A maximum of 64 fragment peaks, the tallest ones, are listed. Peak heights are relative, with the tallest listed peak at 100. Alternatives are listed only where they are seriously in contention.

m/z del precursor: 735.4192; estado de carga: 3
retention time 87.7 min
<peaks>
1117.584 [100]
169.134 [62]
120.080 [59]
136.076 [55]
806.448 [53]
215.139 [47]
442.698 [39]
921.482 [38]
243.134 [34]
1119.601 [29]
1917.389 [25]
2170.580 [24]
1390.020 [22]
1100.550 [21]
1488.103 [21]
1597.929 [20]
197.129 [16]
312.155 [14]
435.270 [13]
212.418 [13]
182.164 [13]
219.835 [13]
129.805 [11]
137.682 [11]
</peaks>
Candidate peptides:
1. ELIYAITGLLPVDSGNIFLR	0.90
PTMs: none
Precursor error: +4.8 ppm
Precursor neutral mass: 2203.236 Da
Order taken from the database: E1-L2, I3-L10, P11-V12, S14-I17, F18-R20
Interpreted peaks: 120.080 = imm. F, 136.076 = imm. Y, 169.134 = int. PV-CO, 197.129 = int. PV, 215.139 = a2, 243.134 = b2, 312.155 = int. PVD, 435.270 = y3, 806.448 = y7, 921.482 = y8, 1117.584 = y10

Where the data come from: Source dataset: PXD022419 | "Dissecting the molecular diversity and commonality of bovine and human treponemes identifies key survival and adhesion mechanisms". Conditions of this sample: material: cell pellet. Proteolysis was carried out with trypsin. The instrument was Q Exactive.